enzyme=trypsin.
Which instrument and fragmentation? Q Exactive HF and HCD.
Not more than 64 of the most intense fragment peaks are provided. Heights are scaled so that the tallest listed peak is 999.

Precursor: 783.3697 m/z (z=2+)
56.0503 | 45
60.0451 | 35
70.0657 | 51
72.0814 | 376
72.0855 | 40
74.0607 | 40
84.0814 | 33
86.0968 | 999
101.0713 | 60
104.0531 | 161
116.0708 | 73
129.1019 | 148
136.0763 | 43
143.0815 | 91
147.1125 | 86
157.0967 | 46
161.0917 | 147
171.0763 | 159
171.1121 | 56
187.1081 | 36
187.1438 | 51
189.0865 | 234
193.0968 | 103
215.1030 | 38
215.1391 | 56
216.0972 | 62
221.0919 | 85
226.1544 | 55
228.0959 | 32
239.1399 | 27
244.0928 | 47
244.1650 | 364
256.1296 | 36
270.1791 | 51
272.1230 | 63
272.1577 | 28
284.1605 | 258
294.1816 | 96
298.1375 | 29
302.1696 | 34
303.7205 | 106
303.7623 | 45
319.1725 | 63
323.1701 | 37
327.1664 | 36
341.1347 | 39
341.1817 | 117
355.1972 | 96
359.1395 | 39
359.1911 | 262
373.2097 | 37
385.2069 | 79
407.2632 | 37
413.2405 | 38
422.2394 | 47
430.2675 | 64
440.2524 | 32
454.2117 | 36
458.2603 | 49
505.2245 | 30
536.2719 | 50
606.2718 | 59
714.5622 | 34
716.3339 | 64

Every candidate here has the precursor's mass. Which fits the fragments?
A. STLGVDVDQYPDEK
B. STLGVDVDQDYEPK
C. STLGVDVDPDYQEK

Choice B (STLGVDVDQDYEPK). The counts of b and y ions that match are 5 for A, 8 for B and 5 for C.

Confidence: confident, 99%
Fragment matches: y1 at 147.1125, y2 at 244.1650, y3 at 373.2097, y4 at 536.2719, b2 at 189.0865, b3 at 302.1696, b4 at 359.1911, b5 at 458.2603, y1-H2O at 129.1019, y2-H2O at 226.1544, y3-H2O at 355.1972, b2-H2O at 171.0763, b3-H2O at 284.1605, b4-H2O at 341.1817, b5-H2O at 440.2524, a1 at 60.0451, a2 at 161.0917, a5 at 430.2675, internal GV at 157.0967, internal LG at 171.1121, internal VD-CO at 187.1081, internal TL-CO at 187.1438, internal VD at 215.1030, internal TL at 215.1391, internal DQ-CO at 216.0972, internal DQ at 244.0928, internal LGV at 270.1791, internal GVD at 272.1230, internal TLG at 272.1577, internal LGVD at 385.2069, imm. P at 70.0657, imm. V at 72.0814, imm. T at 74.0607, imm. K-NH3 at 84.0814, imm. L/I at 86.0968, imm. Q at 101.0713, imm. Y at 136.0763